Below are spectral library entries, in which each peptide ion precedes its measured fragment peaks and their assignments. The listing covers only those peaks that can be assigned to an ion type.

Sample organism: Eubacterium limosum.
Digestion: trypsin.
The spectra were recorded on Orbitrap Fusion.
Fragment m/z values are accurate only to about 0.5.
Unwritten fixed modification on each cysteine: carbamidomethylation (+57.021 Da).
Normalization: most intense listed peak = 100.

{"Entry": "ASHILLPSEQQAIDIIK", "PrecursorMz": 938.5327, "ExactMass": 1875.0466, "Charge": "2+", "MZ": [409.29,504.34,522.18,607.43,617.37,635.34,636.24,928.57,929.65,1241.56,1242.66,1354.71,1355.58,1467.81,1468.86], "y": [6,4,14,5,5,55,16,4,10,100,54,17,8,13,8], "label": ["b4","b5-H2O","b5","a6","b6-H2O","b6","b6 iso1","y8","precursor-H2O²⁺","y11","y11 iso1","y12","y12 iso1","y13","y13 iso1"]}
Posterior probability: 0.99

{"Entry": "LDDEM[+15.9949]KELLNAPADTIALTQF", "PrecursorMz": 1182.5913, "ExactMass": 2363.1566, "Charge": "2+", "MZ": [692.26,1076.46,1077.60,1103.52,1104.49,1147.41,1148.52,1173.72,1217.59,1218.55,1261.55,1271.51,1288.60,1289.55,1374.83,1487.85,1672.77,1673.83,1785.80,1786.78,1856.88,1969.78,1970.84], "y": [26,68,42,70,47,75,21,21,40,18,37,22,100,59,13,17,15,13,26,16,13,19,26], "label": ["y6","y10","y10 iso1","b9","b9 iso1","y11","y11 iso1","precursor-H2O²⁺","b10","b10 iso1","y12","b11-NH3","b11","b11 iso1","y13","y14","b15","b15 iso1","b16","b16 iso1","b17","b18","b18 iso1"]}
Posterior probability: 0.99

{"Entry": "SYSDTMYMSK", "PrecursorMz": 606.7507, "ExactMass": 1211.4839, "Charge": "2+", "MZ": [223.11,251.11,365.15,481.83,528.19,554.40,563.23,597.59,659.25,685.27,742.30,875.34,944.47,962.30,963.36], "y": [30,21,7,17,9,19,8,100,5,6,7,6,7,90,45], "label": ["a2","b2","y3","y8²⁺","y4","y9-H2O²⁺ or b5","y9²⁺","precursor-H2O²⁺","y5","b6","y6-H2O","y7","y8-H2O","y8","y8 iso1"]}
Posterior probability: 0.99